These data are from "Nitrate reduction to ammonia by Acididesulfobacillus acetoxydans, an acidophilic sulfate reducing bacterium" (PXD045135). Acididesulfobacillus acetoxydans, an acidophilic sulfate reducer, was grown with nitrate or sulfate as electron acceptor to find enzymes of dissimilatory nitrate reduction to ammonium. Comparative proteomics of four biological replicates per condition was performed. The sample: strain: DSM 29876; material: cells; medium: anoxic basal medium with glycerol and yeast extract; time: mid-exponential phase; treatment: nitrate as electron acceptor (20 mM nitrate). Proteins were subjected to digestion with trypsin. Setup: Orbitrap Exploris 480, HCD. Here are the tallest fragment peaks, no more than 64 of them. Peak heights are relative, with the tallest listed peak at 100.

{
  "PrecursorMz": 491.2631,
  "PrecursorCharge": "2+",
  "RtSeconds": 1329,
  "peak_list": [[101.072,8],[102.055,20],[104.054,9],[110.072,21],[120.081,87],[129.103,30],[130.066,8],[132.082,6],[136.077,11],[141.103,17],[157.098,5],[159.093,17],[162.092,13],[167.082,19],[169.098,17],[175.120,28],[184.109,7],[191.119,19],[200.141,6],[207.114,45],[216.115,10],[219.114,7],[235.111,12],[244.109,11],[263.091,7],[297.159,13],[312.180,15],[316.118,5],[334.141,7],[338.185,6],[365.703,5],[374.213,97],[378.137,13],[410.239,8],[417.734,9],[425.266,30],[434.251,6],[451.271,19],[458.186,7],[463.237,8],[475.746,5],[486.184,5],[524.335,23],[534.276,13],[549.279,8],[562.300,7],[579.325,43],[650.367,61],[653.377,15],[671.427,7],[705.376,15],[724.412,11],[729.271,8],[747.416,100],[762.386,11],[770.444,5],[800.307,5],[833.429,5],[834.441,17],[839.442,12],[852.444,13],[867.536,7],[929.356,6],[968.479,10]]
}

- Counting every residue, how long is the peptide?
  8 residues in total.

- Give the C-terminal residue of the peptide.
  Arginine (R)

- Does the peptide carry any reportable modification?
  Negative.

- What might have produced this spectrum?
  FSPAQLYR (99%)

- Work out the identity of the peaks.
  747.416  y(6)+
374.213  y(6)++
120.081  imm F
650.367  y(5)+
207.114  a(2)+
579.325  y(4)+
175.120  y(1)+
451.271  y(3)+
141.103  internal-PA-CO
169.098  internal-PA
834.441  y(7)+
297.159  internal-PAQ
235.111  b(2)+
136.077  imm Y
417.734  y(7)++
101.072  imm Q
562.300  y(4)-NH3+
434.251  y(3)-NH3+
338.185  y(2)+
365.703  y(6)-NH3++
Likely co-fragmented peptide: QMGWEDAEVIHR (3+, m/z 490.90): y(2)+ 312.180, y(3)+ 425.266, y(4)+ 524.335, y(5)+ 653.377, y(6)+ 724.412, y(7)+ 839.442